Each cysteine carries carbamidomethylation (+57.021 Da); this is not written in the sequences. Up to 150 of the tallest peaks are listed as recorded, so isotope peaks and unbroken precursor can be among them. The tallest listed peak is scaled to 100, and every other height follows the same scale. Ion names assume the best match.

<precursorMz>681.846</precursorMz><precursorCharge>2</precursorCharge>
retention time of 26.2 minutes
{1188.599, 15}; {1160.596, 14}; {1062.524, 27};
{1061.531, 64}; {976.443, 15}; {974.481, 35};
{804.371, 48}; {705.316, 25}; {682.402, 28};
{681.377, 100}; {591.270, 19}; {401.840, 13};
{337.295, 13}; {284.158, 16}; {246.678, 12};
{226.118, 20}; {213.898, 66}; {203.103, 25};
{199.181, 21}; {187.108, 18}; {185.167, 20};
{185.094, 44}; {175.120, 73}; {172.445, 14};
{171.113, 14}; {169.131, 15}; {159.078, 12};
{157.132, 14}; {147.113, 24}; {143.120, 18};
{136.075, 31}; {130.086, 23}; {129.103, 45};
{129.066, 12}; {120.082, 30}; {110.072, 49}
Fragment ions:
  143.120 internal GI-CO
  171.113 internal GI
  175.120 y1
  185.094 b2-H2O
  187.108 internal VS
  203.103 b2
  284.158 b3-H2O
  591.270 y5
  705.316 y6
  804.371 y7
  974.481 y9
  1061.531 y10
  1160.596 y11
  1188.599 b12
Sequences that fit:
* TTVSGIVNGEETR (secure)
Chemical formula: C55H95N17O23
Monoisotopic mass: 1361.6787 Da
Explained intensity: 41%
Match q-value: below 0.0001
Protein: Sensor histidine kinase MtrB (mtrB, P9WGK9)
Measured neutral mass: 1361.677 Da
Stretches of unproven order: G5-I6, G9-T12

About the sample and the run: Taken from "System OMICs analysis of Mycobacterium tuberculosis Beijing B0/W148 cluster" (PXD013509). Biological source: Mycobacterium tuberculosis. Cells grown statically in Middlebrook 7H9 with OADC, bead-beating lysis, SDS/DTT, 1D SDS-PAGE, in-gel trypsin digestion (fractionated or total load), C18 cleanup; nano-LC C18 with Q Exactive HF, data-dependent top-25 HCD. Conditions of this sample: material: cells; medium: Middlebrook 7H9 with OADC; extract: whole-cell lysate, in-gel trypsin digest. The protease used was trypsin.